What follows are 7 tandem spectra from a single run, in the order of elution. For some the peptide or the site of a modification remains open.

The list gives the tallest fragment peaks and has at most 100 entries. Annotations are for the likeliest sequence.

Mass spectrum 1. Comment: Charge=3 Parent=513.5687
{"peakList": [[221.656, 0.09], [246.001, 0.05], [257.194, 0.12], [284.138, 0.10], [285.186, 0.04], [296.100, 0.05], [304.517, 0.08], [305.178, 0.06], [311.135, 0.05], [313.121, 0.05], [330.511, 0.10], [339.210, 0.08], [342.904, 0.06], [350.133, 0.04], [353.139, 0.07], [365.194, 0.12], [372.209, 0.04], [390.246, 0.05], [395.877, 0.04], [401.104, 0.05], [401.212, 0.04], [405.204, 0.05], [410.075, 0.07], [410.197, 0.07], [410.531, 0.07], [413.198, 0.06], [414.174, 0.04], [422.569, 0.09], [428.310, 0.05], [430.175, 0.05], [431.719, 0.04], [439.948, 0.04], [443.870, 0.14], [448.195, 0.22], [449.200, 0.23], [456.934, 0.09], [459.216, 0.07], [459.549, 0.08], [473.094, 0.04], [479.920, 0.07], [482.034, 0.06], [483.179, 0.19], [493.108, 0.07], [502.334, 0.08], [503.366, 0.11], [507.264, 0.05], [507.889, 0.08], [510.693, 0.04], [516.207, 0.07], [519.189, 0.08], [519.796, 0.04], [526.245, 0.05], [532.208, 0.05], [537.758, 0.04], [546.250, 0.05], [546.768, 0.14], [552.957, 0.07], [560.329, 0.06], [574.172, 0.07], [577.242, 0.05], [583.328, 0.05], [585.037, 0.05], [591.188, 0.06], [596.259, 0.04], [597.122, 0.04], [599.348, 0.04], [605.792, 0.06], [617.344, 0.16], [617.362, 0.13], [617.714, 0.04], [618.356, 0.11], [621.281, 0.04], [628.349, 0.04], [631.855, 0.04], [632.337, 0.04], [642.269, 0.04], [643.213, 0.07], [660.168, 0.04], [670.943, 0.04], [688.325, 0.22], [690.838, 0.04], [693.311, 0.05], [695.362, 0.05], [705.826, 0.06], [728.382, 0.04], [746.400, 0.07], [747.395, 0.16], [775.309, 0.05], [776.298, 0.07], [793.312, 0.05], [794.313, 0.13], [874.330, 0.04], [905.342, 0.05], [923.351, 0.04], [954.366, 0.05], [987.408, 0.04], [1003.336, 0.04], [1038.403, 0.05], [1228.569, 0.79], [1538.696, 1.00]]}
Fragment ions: 1538.696 = prec, 1228.569 = y10, 448.195 = b3, 688.325 = y11^2+, 483.179 = internal-HETD, 617.362 = y5, 365.194 = y6-NH3^2+, 257.194 = y2-H2O, 507.889 = prec-NH3^3+, 502.334 = y4, 519.189 = b8^2+, 459.549 = y11^3+ isotope, 746.400 = y6, 410.531 = y10^3+ isotope, 459.216 = y11^3+, 410.197 = y10^3+, 605.792 = y10-H2O^2+, 311.135 = b2, 775.309 = b6-H2O, 793.312 = b6, 577.242 = b4, 728.382 = y6-H2O, 414.174 = internal-FHE, 599.348 = y5-H2O, 537.758 = y9-NH3^2+
Sequence: YFHETDEDINKK, high, 99%

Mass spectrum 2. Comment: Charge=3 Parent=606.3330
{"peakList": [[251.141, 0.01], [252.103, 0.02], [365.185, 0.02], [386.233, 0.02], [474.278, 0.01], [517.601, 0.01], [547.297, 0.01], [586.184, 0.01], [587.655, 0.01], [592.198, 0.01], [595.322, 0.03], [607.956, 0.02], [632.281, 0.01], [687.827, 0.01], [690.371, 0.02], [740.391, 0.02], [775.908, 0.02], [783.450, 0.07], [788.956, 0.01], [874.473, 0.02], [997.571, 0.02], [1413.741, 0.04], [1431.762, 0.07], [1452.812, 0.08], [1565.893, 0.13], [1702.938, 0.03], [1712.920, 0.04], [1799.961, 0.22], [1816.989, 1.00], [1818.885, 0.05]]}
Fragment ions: 1816.989 = prec, 1565.893 = y15, 1452.812 = y14, 1431.762 = b13, 783.450 = y15^2+, 1413.741 = b13-H2O, 1702.938 = y16, 386.233 = y4, 997.571 = y10
Sequence: NHIENIVRPISSAPAAK, fairly high, 90%

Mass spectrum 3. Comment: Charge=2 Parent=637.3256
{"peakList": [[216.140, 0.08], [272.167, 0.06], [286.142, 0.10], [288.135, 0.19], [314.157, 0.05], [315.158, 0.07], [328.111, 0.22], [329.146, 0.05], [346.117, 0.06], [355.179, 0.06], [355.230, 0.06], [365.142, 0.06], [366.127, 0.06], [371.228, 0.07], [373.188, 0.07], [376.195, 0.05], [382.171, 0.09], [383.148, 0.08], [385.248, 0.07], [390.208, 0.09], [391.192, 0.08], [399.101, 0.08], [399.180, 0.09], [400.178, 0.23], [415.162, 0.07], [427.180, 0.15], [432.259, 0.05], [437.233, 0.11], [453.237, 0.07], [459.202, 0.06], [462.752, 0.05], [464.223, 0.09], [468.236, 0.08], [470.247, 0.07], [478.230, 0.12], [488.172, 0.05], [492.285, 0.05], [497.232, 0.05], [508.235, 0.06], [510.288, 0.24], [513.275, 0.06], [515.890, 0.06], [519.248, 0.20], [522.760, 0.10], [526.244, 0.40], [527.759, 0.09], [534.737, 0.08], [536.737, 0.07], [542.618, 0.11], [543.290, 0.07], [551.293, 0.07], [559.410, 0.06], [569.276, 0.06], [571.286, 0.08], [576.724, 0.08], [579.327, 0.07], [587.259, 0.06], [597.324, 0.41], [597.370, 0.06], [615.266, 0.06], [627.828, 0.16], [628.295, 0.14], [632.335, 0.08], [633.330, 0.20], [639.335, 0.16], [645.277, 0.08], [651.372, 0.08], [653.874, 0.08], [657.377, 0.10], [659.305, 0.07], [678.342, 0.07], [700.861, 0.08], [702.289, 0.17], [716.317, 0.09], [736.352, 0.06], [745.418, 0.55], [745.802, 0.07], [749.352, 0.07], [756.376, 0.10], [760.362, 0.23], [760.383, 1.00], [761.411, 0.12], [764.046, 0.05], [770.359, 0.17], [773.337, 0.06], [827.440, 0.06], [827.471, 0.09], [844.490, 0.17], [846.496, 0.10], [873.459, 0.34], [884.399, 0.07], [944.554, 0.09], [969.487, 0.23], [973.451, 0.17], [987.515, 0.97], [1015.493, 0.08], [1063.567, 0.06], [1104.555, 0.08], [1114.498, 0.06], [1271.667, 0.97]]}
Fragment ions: 760.383 = y6, 987.515 = y8, 597.324 = y5, 873.459 = y7, 510.288 = y4, 969.487 = y8-H2O, 400.178 = b4, 627.828 = prec-H2O^2+, 478.230 = internal-NIYS, 437.233 = y7^2+, 286.142 = b3, 382.171 = b4-H2O, 383.148 = b4-NH3, 659.305 = b6-NH3, 513.275 = b5, 492.285 = y4-H2O
Sequence: DGINIYSYTVK selected as M+1, high, 99%

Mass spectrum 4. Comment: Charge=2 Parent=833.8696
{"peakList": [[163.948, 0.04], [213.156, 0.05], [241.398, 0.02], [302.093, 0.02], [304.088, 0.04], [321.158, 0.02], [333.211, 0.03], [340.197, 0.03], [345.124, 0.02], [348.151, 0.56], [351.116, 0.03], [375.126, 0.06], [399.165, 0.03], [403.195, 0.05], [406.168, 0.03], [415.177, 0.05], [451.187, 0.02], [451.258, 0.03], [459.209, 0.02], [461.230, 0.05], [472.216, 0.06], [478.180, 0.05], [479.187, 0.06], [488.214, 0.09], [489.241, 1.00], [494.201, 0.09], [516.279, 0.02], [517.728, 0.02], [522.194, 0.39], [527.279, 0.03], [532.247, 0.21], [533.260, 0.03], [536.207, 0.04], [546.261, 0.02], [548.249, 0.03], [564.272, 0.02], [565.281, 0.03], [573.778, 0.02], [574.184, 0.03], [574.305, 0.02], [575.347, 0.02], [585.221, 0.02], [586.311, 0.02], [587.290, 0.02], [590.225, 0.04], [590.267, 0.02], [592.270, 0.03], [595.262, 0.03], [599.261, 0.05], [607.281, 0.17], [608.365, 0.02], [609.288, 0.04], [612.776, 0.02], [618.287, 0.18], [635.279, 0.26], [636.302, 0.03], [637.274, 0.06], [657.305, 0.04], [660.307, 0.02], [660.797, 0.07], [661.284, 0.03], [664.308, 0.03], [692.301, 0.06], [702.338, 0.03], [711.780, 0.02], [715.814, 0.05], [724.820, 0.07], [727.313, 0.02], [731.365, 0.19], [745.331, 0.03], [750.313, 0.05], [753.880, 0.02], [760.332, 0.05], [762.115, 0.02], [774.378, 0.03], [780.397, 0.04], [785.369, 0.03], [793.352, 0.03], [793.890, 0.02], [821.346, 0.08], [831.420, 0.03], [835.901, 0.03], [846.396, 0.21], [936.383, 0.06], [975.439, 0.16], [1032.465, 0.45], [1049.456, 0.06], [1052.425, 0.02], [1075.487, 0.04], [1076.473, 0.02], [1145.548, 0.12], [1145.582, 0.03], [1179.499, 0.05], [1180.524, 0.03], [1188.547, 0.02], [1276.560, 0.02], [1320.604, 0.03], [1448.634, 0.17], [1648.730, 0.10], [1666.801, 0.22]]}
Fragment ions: no ion series assigned
Sequence: none found

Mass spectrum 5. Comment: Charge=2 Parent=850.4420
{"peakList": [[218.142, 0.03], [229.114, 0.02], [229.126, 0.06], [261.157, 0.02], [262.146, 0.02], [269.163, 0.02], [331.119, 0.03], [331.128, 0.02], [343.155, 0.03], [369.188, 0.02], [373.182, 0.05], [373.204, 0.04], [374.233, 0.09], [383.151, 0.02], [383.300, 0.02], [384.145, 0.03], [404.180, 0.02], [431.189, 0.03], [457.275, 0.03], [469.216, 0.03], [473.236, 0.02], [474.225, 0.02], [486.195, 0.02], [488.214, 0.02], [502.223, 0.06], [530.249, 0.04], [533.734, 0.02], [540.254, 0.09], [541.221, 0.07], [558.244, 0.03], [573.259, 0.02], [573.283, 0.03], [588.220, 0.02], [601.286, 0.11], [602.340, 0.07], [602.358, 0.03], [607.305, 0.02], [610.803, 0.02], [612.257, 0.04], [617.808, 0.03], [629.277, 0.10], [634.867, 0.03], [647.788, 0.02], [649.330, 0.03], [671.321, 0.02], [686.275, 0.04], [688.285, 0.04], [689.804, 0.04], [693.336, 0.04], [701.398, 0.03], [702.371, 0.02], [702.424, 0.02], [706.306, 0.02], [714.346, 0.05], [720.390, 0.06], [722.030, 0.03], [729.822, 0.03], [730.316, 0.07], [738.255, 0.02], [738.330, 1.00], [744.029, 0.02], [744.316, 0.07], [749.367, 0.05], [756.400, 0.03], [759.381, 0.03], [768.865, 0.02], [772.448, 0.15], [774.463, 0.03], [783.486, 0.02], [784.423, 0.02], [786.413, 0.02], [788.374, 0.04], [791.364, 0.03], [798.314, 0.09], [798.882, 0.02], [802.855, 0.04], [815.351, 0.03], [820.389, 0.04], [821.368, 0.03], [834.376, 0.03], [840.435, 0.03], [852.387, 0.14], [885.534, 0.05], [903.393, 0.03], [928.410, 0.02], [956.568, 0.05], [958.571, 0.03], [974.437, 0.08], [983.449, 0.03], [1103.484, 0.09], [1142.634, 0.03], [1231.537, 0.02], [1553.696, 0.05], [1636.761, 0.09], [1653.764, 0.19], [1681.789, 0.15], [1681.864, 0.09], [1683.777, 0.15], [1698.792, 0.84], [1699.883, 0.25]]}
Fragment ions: 772.448 = y8, 601.286 = a7, 629.277 = b7, 798.314 = b9-NH3, 374.233 = y4, 541.221 = b6-NH3, 744.316 = b8, 885.534 = y9, 956.568 = y10, 530.249 = a6, 612.257 = b7-NH3, 602.358 = y6, 1142.634 = y12, 343.155 = b3, 558.244 = b6, 815.351 = b9, 928.410 = b10, 784.423 = y17-H2O^2+
Sequence: NLDSGAADAIAVDIGVAK, fairly high, 90%

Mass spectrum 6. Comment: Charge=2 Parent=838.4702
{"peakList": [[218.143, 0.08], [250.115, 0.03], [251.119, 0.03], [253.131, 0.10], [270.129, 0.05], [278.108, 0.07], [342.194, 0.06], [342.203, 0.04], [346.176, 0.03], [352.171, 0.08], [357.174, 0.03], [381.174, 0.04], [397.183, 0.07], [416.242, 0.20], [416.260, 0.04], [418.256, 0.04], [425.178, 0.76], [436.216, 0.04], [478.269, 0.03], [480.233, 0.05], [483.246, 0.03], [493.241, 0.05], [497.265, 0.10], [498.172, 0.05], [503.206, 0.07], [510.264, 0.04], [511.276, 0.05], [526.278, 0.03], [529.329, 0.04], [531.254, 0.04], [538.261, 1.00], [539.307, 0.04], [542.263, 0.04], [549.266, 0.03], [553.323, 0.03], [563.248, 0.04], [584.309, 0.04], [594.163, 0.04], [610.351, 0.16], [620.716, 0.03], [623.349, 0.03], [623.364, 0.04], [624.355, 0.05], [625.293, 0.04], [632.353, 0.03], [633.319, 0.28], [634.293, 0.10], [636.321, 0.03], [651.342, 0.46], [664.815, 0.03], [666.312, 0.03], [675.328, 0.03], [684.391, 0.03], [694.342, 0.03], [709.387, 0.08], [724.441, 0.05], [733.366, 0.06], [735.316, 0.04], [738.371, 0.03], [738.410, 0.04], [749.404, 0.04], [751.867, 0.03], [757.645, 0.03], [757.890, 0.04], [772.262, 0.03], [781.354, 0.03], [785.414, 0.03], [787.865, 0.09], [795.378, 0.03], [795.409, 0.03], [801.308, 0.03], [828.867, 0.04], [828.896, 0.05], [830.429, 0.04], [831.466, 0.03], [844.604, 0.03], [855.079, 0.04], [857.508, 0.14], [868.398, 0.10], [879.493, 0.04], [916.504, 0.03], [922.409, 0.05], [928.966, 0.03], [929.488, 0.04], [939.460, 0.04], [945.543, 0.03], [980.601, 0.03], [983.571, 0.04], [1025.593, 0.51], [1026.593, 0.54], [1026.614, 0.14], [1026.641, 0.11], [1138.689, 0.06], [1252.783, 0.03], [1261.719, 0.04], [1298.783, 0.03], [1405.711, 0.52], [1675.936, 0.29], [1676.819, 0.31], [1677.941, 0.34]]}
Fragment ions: 538.261 = b4, 425.178 = b3, 1026.593 = y10 isotope, 1025.593 = y10, 651.342 = b5, 1675.936 = prec, 416.242 = y4, 610.351 = internal-PASQII, 857.508 = y8, 497.265 = internal-PASQI, 278.108 = b2, 397.183 = a3, 1138.689 = y11, 529.329 = y5, 510.264 = a4, 623.349 = a5, 250.115 = a2
Sequence: [+57.0215]-YGFLLPASQIIPTAK, low, 40%

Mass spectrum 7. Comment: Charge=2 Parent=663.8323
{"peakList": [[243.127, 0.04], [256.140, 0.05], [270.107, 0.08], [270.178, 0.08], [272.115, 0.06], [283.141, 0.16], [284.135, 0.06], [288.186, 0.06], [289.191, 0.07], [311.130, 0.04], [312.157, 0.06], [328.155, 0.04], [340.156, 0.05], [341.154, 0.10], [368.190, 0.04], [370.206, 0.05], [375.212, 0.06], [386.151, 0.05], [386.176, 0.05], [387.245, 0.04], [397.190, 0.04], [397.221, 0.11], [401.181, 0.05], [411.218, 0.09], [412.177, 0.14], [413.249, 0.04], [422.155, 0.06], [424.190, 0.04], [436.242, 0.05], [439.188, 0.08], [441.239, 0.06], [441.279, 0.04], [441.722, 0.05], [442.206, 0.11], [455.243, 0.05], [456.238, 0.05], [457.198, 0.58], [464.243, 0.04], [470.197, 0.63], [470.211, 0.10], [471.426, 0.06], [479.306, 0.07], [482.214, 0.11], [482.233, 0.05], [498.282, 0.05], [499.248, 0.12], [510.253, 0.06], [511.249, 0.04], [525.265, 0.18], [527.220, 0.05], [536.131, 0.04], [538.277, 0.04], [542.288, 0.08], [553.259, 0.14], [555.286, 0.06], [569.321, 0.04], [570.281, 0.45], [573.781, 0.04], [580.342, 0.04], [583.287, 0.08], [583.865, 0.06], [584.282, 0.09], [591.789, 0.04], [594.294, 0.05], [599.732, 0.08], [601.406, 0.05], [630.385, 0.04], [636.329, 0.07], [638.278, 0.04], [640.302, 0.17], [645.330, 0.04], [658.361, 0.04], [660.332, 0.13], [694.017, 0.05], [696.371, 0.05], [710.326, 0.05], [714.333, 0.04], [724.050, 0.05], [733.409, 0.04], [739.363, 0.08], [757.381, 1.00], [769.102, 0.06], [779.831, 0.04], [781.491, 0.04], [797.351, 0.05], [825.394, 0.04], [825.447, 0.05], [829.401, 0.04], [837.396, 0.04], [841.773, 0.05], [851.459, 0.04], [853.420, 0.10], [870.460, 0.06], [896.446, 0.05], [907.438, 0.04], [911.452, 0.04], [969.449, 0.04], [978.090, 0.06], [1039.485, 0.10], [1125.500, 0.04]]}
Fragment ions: 757.381 = y7, 470.197 = internal-PWGE, 457.198 = b5, 570.281 = b6, 640.302 = internal-PWGEIG, 553.259 = b6-NH3, 660.332 = y6, 397.221 = internal-LPW, 853.420 = b8, 1039.485 = b10, 341.154 = internal-PWG, 411.218 = internal-AELP, 270.178 = y3-H2O, 439.188 = b5-H2O, 739.363 = y7-H2O, 542.288 = a6, 288.186 = y3, 870.460 = y8, 456.238 = y5-H2O, 328.155 = b4, 311.130 = b4-NH3
Sequence: ANAAELPWGEIGV, high, 99%

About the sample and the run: Digest: trypsin.